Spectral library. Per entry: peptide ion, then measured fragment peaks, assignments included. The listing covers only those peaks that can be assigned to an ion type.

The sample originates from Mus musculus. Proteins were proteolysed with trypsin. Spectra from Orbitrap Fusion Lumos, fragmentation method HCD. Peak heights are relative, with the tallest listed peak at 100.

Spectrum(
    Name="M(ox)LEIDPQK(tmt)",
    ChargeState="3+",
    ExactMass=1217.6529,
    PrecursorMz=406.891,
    peaks=[
    (601.387,8,"y3"),
    (554.282,4,"b5-CH4SO"),
    (504.334,41,"y2"),
    (503.253,3,"b4"),
    (487.308,79,"y2-NH3"),
    (486.324,5,"y2-H2O"),
    (439.255,5,"b4-CH4SO"),
    (390.169,50,"b3"),
    (376.276,100,"y1"),
    (372.159,4,"b3-H2O"),
    (359.249,3,"y1-NH3"),
    (326.171,27,"b3-CH4SO"),
    (301.197,5,"y3++"),
    (292.684,13,"y3-NH3++"),
    (261.127,41,"b2"),
    (244.157,3,"y2-NH3++"),
    (243.134,5,"internal LE"),
    (233.132,47,"a2"),
    (230.170,27,"tag ion"),
    (226.119,6,"internal PQ"),
    (225.123,6,"internal LE-H2O"),
    (215.139,5,"internal LE-CO"),
    (197.128,30,"b2-CH4SO")
]
)
Probability correct: 99%

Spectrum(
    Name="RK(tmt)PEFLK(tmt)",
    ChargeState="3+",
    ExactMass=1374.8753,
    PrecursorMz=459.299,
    peaks=[
    (862.522,14,"y5"),
    (765.470,5,"y4"),
    (636.428,9,"y3"),
    (489.360,82,"y2"),
    (453.624,5,"p-NH3+++"),
    (376.276,100,"y1"),
    (370.735,6,"b4++"),
    (230.170,39,"tag ion")
]
)
Probability correct: 99%

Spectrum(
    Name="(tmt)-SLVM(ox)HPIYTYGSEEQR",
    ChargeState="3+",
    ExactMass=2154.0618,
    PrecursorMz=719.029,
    peaks=[
    (1342.627,49,"y11"),
    (1245.575,23,"y10"),
    (1132.490,100,"y9"),
    (1114.478,8,"y9-H2O"),
    (969.427,42,"y8"),
    (868.379,27,"y7"),
    (813.449,18,"b5"),
    (785.453,6,"a5"),
    (749.451,23,"b5-CH4SO"),
    (705.315,23,"y6"),
    (676.390,48,"b4"),
    (612.392,60,"b4-CH4SO"),
    (529.354,58,"b3"),
    (501.360,14,"a3"),
    (432.220,5,"y3"),
    (430.286,22,"b2"),
    (407.228,12,"b5++"),
    (402.291,7,"a2"),
    (317.202,7,"b1"),
    (303.177,14,"y2"),
    (230.170,11,"tag ion"),
    (211.144,12,"internal PI"),
    (183.149,32,"internal PI-CO"),
    (175.119,9,"y1")
]
)
Probability correct: 99%